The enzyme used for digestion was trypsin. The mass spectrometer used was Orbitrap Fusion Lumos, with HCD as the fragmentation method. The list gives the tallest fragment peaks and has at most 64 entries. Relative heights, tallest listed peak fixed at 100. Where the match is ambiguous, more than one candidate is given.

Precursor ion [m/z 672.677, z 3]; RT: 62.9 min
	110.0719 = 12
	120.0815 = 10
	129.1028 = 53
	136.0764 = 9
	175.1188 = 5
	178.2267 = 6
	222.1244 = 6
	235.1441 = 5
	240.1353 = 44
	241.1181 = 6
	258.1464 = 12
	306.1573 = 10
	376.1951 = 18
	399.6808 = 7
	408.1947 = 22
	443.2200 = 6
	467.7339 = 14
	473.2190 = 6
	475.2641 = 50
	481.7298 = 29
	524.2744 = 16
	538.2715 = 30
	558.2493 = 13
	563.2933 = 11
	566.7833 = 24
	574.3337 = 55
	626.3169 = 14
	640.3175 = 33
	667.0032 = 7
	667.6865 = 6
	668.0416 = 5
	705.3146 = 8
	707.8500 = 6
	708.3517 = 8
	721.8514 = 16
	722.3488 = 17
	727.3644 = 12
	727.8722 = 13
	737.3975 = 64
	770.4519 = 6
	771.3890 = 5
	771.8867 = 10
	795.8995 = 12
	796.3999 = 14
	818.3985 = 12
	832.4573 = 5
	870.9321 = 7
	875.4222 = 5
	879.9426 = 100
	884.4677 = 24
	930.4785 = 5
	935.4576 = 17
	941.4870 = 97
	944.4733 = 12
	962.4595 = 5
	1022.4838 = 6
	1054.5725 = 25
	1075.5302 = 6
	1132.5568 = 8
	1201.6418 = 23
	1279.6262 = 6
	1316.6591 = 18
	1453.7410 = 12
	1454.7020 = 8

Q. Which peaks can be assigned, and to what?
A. {"y1": 175.1188, "y3": 376.1951, "y4": 475.2641, "y5": 574.3337, "y6": 737.3975, "y7": 884.4677, "y8": 941.4870, "y9": 1054.5725, "y10": 1201.6418, "y11": 1316.6591, "y12": 1453.7410, "y12^2+": 727.3644, "y13^2+": 795.8995, "y15^2+": 879.9426, "y16^2+": 944.4733, "b2": 258.1464, "b5": 563.2933, "b7^2+": 408.1947, "b8": 962.4595, "b8^2+": 481.7298, "b9": 1075.5302, "b9^2+": 538.2715, "b10": 1132.5568, "b10^2+": 566.7833, "b11": 1279.6262, "b11^2+": 640.3175, "b12^2+": 721.8514, "b13^2+": 771.3890, "y15-H2O^2+": 870.9321, "y16-H2O^2+": 935.4576, "b2-H2O": 240.1353, "b2-NH3": 241.1181, "b7-NH3^2+": 399.6808, "b8-NH3^2+": 473.2190, "precursor-NH3^3+": 667.0032, "internal PAH": 306.1573, "internal PAHH": 443.2200, "internal PAHHDF": 705.3146, "Imm-H": 110.0719, "Imm-F": 120.0815, "Imm-Y": 136.0764, "b12^2+ 13C": 722.3488, "y12^2+ 13C": 727.8722, "y13^2+ 13C": 796.3999}

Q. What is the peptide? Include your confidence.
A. KEPAHHDFLGFYVVNSR [very high]